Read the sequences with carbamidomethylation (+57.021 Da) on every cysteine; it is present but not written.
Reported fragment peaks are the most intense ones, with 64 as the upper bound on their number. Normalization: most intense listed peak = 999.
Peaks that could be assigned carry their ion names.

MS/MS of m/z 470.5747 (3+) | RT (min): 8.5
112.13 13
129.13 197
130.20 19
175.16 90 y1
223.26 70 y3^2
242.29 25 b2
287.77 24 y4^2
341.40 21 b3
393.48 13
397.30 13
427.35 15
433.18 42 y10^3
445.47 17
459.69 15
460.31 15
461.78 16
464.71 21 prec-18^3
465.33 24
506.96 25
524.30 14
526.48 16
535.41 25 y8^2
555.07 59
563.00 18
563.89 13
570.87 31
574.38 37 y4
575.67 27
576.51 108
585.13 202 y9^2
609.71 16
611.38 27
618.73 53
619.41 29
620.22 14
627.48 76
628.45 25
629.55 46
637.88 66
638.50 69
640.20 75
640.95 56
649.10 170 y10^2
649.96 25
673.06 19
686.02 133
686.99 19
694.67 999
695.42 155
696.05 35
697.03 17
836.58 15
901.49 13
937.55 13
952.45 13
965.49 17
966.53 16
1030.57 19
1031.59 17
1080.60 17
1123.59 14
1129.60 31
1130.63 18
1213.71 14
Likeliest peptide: IKVENTEENRR, carrying a sodium ion in place of a proton (+21.982 Da) at an undetermined site
Probability correct: 0.90
Lower-ranked matches: none found
Protein match: Fructose-bisphosphate aldolase B (ALDOB, P05062); Residues: 47-57

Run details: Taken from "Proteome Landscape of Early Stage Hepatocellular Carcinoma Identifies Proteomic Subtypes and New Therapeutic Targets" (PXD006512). The sample material stems from Homo sapiens. Proteins were cut into peptides with trypsin. The instrument in this experiment was Orbitrap Fusion; ions were fragmented by HCD. Fragment m/z values are accurate only to about 0.5.